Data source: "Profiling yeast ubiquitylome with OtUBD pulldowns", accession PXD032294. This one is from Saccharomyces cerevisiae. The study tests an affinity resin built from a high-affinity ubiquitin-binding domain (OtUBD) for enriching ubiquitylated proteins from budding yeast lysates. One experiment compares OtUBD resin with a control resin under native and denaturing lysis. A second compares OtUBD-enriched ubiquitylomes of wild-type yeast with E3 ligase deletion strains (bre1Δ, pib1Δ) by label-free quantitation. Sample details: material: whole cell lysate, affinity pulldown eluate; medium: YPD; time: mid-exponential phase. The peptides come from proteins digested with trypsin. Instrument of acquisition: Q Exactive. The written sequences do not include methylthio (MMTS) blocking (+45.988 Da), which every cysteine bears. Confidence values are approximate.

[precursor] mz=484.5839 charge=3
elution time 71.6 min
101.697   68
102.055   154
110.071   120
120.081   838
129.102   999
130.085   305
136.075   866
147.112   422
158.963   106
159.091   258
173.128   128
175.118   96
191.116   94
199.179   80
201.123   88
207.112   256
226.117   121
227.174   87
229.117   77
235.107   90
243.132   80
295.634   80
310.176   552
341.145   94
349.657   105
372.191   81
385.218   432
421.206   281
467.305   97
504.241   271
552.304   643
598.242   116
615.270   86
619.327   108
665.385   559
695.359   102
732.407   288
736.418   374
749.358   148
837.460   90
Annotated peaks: 102.055 -> imm. E, 129.102 -> y1-H2O, 130.085 -> y1-NH3, 136.075 -> imm. Y, 147.112 -> y1, 199.179 -> int. LL-CO, 226.117 -> b2-H2O, 227.174 -> int. LL, 235.107 -> b4-H2O²⁺, 243.132 -> int. LE, 310.176 -> y2, 349.657 -> b6-H2O²⁺, 421.206 -> y3-H2O, 552.304 -> y4, 598.242 -> b5-NH3, 615.270 -> b5, 665.385 -> y5, 736.418 -> y6, 837.460 -> y7
Peptide matches:
- DKENQTALLEYK	0.99
Modifications: none; Formula: C63H102N16O23; Intensity explained: 61%; Cleavages seen: 6 of 11; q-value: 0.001; Protein: Intracellular protein transport protein USO1 (USO1, P25386); Residues: 820-831; Species: Saccharomyces cerevisiae; Precursor neutral mass: 1450.730 Da; Residues the ladder does not order: D1-Q5, L9-E10